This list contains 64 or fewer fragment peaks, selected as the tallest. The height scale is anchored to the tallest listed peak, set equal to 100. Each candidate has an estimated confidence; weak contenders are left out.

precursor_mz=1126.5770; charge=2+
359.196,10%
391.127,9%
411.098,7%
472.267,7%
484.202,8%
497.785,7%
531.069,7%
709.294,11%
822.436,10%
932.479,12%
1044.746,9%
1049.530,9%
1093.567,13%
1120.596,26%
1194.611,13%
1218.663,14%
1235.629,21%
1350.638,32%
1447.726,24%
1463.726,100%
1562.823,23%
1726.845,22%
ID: LNELGYVLDDGQLSNLFWR - 0.90
Mods: none
Calculated mass: 2251.1273 Da
Error: +5.4 ppm
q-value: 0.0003
Observed mass: 2251.139 Da
Residues the ladder does not order: L1-Y6, G11-L13, S14-R19
Interpreted peaks: y6 822.436 | y9 1120.596 | y10 1235.629 | y11 1350.638 | y12 1463.726 | y13 1562.823 | b16-H2O 1726.845

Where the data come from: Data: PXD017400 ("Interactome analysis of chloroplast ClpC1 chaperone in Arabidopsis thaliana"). Sample organism: Arabidopsis thaliana. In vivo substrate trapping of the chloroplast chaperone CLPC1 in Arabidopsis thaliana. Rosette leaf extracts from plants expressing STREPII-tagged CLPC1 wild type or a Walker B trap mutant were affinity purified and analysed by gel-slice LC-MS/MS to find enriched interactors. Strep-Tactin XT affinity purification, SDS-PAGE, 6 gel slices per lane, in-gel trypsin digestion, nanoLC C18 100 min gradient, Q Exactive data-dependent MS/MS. Experimental condition: material: rosette leaf, StrepTactin affinity eluate. The enzyme used for digestion was trypsin. These spectra were measured on Q Exactive.